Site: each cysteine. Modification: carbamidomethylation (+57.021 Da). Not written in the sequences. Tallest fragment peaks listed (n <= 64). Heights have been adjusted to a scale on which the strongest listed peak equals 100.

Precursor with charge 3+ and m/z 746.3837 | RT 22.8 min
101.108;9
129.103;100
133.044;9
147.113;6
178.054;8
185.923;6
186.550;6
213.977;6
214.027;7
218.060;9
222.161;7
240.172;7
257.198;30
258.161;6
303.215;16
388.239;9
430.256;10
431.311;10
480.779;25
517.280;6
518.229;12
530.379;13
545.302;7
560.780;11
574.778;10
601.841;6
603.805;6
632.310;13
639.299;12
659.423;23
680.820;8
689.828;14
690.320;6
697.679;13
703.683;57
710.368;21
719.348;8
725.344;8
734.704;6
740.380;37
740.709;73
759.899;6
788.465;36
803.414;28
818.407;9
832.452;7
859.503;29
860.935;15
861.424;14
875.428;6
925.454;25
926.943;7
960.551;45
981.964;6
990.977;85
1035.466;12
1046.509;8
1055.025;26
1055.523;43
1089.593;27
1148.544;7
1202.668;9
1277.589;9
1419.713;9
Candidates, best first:
- KKMEDSVGCLETAEEVKRK (very high)
Precursor mass error: +4.5 ppm
Explained intensity: 89%
Bond coverage: 18 of 18
Protein match: Myosin-9 (MYH9, P35579)
Residues whose order the peaks leave open: none
Peak annotations: 129.103 -> b2++, 990.977 -> y17++, 740.709 -> parent-NH3+++, 703.683 -> y18+++, 960.551 -> y8, 1055.523 -> y18++ isotope, 740.380 -> parent-H2O+++, 788.465 -> y6, 257.198 -> b2, 859.503 -> y7, 803.414 -> y14++, 1089.593 -> y9, 1055.025 -> y18++, 480.779 -> y8++, 925.454 -> y16++, 659.423 -> y5, 710.368 -> y12++, 303.215 -> y2, 860.935 -> y15++, 689.828 -> b12++, 632.310 -> b5, 530.379 -> y4, 639.299 -> b11++, 1035.466 -> b9, 518.229 -> b9++, 430.256 -> y7++, 431.311 -> y3, 574.778 -> b10++, 388.239 -> b3, 1202.668 -> y10, 133.044 -> Imm-C(cam), 1277.589 -> b11, 818.407 -> b7, 101.108 -> a1, 218.060 -> int GC, 719.348 -> b6, 680.820 -> b12-H2O++, 1046.509 -> y18-NH3++, 725.344 -> b13++, 545.302 -> y9++, 240.172 -> b2-NH3, 1148.544 -> b10, 875.428 -> b8, 601.841 -> y10++, 517.280 -> b4, 981.964 -> y17-H2O++, 759.899 -> y13++, 147.113 -> y1

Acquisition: Sample from Homo sapiens. Recorded for this sample: strain: HUVEC; material: endothelial cell lysate immunoprecipitate; treatment: untreated; time: 0 min; extract: control IP (mouse IgG); method: nanoLC-MS/MS Q Exactive, label-free DDA. Cleavage enzyme: trypsin. Fragmentation used: HCD.